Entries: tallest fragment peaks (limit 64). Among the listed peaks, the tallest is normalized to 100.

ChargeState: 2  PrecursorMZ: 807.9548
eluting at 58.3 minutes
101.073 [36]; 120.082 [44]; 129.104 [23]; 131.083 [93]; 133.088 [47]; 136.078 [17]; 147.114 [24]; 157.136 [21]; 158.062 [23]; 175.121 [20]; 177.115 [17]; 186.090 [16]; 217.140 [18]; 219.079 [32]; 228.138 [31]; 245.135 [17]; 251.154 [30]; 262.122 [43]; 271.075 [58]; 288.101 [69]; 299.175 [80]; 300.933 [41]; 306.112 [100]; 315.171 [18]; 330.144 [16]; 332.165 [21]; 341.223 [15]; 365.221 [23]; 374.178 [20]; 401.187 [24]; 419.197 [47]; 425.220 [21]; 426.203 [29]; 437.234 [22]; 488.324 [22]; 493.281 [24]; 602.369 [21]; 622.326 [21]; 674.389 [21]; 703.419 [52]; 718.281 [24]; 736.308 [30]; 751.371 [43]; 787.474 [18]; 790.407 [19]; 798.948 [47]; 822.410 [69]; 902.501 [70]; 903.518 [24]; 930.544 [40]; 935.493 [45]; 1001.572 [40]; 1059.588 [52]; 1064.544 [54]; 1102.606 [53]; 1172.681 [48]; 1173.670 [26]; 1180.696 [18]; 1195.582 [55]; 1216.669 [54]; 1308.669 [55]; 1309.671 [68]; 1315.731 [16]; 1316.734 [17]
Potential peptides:
#1 QNSILENITSVQLR, very high, 98%
Modifications: none | Mass error: +13.2 ppm | Matched intensity: 20% | Species: Leuconostoc gelidum | Neutral mass: 1613.895 Da | Order not fixed by the main ion series: Q1-S3, N7-I8, S10-L13
Fragment matches:
* 175.121 = y1
* 602.369 = y5
* 703.419 = y6
* 930.544 = y8
* 1059.588 = y9
* 1172.681 = y10
* 330.144 = b3
* 425.220 = b4-H2O
* 426.203 = b4-NH3
* 1309.671 = b12-H2O
* 101.073 = a1
* 798.948 = p-H2O++

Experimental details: Sample conditions: material: bacterial cells; medium: meat simulation medium; time: exponential growth phase. The peptides result from digestion with trypsin. The measurements used Q Exactive HF-X as the mass spectrometer and HCD for fragmentation.